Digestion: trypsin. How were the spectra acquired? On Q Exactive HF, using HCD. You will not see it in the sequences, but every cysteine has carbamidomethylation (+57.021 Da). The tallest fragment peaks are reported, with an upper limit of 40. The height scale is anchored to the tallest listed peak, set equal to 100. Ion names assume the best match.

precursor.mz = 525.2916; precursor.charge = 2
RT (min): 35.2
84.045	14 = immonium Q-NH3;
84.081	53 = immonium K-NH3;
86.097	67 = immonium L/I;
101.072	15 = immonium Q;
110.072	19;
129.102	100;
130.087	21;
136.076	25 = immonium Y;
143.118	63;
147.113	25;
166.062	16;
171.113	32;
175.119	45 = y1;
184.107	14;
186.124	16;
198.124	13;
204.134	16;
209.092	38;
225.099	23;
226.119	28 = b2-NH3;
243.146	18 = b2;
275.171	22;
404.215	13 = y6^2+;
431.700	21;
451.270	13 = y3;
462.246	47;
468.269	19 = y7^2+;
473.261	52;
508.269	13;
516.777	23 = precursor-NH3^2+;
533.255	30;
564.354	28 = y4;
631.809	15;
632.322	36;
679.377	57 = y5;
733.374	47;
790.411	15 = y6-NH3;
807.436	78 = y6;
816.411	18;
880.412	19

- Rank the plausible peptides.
  NKQDIYLR (prob. 0.99)
Probable co-eluting peptide: GLM(+15.99)TVEEAGK (2+), giving y1 at 147.113; b2 at 171.113; y2 at 204.134; y3 at 275.171; y5 at 533.255; y6 at 632.322; y7 at 733.374; y8 at 880.412